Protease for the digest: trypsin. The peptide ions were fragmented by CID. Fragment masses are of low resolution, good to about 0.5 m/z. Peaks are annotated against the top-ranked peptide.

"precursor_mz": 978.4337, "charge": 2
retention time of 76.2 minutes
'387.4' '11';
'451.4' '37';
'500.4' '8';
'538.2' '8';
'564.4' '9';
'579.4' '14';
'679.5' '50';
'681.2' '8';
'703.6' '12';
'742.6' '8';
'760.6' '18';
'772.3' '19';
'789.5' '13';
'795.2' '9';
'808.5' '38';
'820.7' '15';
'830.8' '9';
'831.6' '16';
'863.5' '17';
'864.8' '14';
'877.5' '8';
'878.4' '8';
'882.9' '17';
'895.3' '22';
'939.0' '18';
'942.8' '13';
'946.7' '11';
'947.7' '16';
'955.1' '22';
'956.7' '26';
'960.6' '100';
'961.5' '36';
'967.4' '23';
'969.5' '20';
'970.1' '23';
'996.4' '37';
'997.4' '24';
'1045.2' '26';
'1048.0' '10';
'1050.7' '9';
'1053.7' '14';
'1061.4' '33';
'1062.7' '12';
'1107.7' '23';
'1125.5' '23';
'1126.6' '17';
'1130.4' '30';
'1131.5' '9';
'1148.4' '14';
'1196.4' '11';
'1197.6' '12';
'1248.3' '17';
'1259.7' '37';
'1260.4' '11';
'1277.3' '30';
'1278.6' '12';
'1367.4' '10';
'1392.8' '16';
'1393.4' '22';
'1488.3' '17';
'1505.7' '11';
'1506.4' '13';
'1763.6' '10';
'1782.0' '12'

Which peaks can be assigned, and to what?
y3 451.4
y4 564.4
y5 679.5
y6 808.5
y7 895.3
y8 996.4
y9 1125.5
y10 1196.4
b7 760.6
b8 831.6
b9 960.6
b10 1061.4
b11 1148.4
b13 1392.8
b14 1505.7
b16 1782.0
y7-H2O 877.5
y11-NH3 1278.6
b7-H2O 742.6
b11-H2O 1130.4
b12-H2O 1259.7
precursor-H2O++ 969.5
b9 13C 961.5
y8 13C 997.4
y9 13C 1126.6
b11-H2O 13C 1131.5

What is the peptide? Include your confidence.
1. DTLMEAVAETSEDLM[+15.9949]ER | 0.99

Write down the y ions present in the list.
y3, y4, y5, y6, y7, y8, y9 and y10.